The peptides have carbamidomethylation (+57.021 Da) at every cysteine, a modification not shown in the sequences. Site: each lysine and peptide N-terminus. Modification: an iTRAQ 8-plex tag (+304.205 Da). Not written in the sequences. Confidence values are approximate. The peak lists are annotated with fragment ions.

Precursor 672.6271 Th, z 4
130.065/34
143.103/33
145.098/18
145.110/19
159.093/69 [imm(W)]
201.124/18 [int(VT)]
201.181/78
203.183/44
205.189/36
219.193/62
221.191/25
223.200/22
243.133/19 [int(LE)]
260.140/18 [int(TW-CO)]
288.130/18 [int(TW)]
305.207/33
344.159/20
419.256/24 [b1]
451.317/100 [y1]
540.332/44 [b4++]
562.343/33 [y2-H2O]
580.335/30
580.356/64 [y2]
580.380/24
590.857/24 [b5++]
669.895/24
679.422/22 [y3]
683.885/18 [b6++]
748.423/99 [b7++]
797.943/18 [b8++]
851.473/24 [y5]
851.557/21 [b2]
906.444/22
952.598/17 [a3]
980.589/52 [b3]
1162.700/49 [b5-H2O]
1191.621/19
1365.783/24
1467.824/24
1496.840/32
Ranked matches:
- NKEVTWEVLEGDVEK (99%)
Mods: only the fixed ones
Formula: C99[13C]21H195N28[15N]3O37
Calculated mass: 2686.4946 Da
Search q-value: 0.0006
Species: Felis catus
Measured neutral mass: 2686.479 Da
Order taken from the database: L9-E10, G11-D12

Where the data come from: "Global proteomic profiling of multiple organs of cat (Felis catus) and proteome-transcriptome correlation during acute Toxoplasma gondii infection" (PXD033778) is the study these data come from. The sample derives from Felis catus. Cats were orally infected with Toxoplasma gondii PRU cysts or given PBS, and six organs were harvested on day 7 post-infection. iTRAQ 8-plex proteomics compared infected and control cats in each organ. Experimental condition: time: 7 days post-infection. Enzyme: trypsin. Run on TripleTOF 5600.